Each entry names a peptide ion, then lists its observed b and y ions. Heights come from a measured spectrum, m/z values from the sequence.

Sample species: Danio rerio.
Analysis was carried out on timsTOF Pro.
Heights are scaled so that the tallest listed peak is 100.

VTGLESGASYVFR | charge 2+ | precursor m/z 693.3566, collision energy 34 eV
'201.123','10' [b2]
'258.145','62' [b3]
'322.187','67' [y2]
'371.229','100' [b4]
'421.256','53' [y3]
'500.271','72' [b5]
'584.319','47' [y4]
'587.304','48' [b6]
'644.325','60' [b7]
'671.351','42' [y5]
'715.362','49' [b8]
'742.388','47' [y6]
'799.410','39' [y7]
'886.442','75' [y8]
'1015.484','78' [y9]
'1128.568','10' [y10]
'1185.590','97' [y11]

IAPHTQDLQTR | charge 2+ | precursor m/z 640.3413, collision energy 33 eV
'185.128','2' [b2]
'276.167','4' [y2]
'282.181','3' [b3]
'404.225','9' [y3]
'419.240','9' [b4]
'517.309','33' [y4]
'520.288','11' [b5]
'632.336','27' [y5]
'648.346','4' [b6]
'760.395','41' [y6]
'763.373','6' [b7]
'861.442','100' [y7]
'876.457','2' [b8]
'998.501','28' [y8]
'1004.516','3' [b9]
'1095.554','17' [y9]
'1105.564','1' [b10]
'1166.591','1' [y10]

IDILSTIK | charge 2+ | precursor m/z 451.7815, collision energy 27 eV
'229.118','21' [b2]
'260.197','28' [y2]
'342.202','39' [b3]
'361.245','41' [y3]
'448.277','23' [y4]
'455.286','9' [b4]
'561.361','44' [y5]
'643.366','20' [b6]
'674.445','21' [y6]
'789.472','100' [y7]